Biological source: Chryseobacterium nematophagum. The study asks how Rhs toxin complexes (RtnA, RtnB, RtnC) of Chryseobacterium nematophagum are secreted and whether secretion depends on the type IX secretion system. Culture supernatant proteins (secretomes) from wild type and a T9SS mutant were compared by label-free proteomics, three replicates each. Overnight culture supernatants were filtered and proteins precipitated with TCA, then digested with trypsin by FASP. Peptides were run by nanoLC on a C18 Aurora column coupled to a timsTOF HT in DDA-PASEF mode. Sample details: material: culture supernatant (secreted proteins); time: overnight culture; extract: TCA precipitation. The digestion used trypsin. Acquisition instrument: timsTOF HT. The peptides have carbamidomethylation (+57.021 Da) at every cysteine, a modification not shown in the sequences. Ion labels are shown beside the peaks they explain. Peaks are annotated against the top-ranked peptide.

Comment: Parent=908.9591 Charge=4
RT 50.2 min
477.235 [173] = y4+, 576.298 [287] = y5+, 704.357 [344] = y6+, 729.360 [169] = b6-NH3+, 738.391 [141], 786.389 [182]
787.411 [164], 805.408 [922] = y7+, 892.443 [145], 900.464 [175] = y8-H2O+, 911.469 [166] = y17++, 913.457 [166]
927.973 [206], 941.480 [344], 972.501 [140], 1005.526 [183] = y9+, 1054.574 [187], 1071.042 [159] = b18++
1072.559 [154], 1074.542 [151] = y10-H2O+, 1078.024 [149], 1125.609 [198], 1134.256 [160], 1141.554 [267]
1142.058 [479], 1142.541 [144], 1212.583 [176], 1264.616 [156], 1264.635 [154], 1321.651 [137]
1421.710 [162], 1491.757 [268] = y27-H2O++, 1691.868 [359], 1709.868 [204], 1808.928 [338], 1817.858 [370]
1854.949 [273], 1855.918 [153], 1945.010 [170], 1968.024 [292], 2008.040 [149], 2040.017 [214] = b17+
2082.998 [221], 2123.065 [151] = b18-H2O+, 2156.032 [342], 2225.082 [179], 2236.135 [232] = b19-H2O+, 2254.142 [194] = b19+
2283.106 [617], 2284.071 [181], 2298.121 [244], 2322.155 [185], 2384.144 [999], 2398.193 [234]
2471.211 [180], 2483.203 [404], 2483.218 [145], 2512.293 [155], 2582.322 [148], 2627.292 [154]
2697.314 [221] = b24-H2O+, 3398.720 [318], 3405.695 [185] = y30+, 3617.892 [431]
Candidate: NLYQNIYDKETMIGKVETISEASSLTQVENSK
Chance of being right: 0.90
Modified residues: none; Elemental formula: C156H254N40O57S; Theoretical neutral mass: 3631.7927 Da; Mass error: +4.0 ppm; Matched intensity: 27%; Backbone bonds with an ion: 10 of 31; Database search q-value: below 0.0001; Organism: Chryseobacterium nematophagum